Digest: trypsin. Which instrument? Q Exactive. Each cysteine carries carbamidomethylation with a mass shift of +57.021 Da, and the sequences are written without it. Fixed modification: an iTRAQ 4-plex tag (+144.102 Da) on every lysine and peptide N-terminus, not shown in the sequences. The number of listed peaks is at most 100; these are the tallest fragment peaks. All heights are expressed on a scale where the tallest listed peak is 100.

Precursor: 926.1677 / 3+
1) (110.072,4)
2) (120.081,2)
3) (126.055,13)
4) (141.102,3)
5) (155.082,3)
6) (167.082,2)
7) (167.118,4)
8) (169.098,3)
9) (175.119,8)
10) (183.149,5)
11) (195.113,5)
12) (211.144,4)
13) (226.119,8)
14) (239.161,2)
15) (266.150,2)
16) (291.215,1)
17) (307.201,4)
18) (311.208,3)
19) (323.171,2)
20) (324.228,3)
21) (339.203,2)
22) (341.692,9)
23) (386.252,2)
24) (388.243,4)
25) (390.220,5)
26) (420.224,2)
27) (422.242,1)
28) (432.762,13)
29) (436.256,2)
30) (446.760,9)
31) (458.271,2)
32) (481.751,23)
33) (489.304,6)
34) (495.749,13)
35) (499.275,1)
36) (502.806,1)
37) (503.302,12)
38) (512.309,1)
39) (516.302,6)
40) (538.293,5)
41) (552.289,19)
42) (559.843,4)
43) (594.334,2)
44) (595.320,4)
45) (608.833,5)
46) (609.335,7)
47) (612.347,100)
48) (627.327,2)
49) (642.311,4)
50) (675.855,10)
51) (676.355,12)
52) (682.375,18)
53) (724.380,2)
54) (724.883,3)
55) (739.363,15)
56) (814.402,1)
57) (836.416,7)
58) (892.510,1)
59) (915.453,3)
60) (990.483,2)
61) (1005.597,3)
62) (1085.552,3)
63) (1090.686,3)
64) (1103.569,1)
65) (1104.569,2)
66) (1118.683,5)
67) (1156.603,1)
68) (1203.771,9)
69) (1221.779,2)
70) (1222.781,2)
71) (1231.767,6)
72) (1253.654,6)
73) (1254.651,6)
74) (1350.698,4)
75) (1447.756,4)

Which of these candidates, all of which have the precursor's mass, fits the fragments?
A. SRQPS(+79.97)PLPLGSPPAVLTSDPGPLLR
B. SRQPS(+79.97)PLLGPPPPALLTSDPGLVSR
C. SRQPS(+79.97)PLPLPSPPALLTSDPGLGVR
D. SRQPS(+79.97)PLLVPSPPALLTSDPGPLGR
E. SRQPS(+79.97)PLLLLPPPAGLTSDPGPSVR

E - SRQPS(+79.97)PLLLLPPPAGLTSDPGPSVR. Matched fragment ions of the b and y series: 5 for A, 7 for B, 5 for C, 7 for D and 20 for E.

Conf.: 0.99
Matched peaks:
m/z 141.102: int PA-CO
m/z 155.082: int PG
m/z 167.118: int PP-CO
m/z 169.098: int PA
m/z 175.119: y1
m/z 183.149: int PL-CO
m/z 195.113: int PP
m/z 211.144: int PL
m/z 226.119: int QP
m/z 266.150: int PPA
m/z 323.171: int PPAG
m/z 324.228: int PLL
m/z 339.203: int PAGL
m/z 341.692: b5-H3PO4²⁺
m/z 388.243: b2
m/z 390.220: b6-H3PO4²⁺
m/z 420.224: int PPPAG
m/z 436.256: int PPAGL
m/z 446.760: b7-H3PO4²⁺
m/z 458.271: y4
m/z 495.749: b7²⁺
m/z 499.275: b3-NH3
m/z 503.302: b8-H3PO4²⁺
m/z 516.302: b3
m/z 552.289: b8²⁺
m/z 559.843: b9-H3PO4²⁺
m/z 594.334: y6-H2O
m/z 595.320: y6-NH3
m/z 608.833: b9²⁺
m/z 609.335: b9²⁺ iso1
m/z 612.347: y6
m/z 627.327: y13²⁺
m/z 675.855: y14²⁺
m/z 676.355: y14²⁺ iso1
m/z 682.375: b5-H3PO4
m/z 724.380: y15²⁺
m/z 724.883: y15²⁺ iso1
m/z 814.402: y8
m/z 892.510: b7-H3PO4
m/z 915.453: y9
m/z 990.483: b7
m/z 1005.597: b8-H3PO4
m/z 1085.552: y11
m/z 1103.569: b8
m/z 1118.683: b9-H3PO4
m/z 1156.603: y12
m/z 1231.767: b10-H3PO4
m/z 1253.654: y13
m/z 1254.651: y13 iso1
m/z 1350.698: y14
m/z 1447.756: y15